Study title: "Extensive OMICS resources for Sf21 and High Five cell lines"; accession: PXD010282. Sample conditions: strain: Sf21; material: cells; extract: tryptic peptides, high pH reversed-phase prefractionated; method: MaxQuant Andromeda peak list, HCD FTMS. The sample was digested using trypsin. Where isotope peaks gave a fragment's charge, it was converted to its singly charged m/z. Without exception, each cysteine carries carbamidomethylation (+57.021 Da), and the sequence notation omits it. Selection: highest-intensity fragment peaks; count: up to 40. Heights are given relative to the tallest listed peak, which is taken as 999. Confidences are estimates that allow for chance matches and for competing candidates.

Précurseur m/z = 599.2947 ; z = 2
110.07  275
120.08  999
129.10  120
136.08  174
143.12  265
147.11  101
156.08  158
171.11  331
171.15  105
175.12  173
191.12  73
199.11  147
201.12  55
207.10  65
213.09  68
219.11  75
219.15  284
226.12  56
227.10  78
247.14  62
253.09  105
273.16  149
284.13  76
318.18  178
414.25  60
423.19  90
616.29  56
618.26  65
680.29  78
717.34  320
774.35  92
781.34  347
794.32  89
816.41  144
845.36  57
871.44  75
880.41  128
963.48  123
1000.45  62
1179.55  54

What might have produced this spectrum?
VAFVTEQM(+15.99)EK
Match probability: 99%

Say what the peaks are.
F immonium = 120.08; y6 = 781.34; b2 = 171.11; y6-CH4SO = 717.34; internal FV-CO = 219.15; a2 = 143.12; b3 = 318.18; y7-CH4SO = 816.41; y7 = 880.41; y8-CH4SO = 963.48; y1-H2O = 129.10; y1 = 147.11; y3 = 423.19; y5 = 680.29; internal AF = 219.11; internal AF-CO = 191.12; internal FV = 247.14; y5-CH4SO = 616.29; internal VT = 201.12

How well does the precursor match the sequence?
From the calculated m/z, 599.2946, an error of +0.1 ppm follows.

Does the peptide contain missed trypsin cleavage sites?
Zero.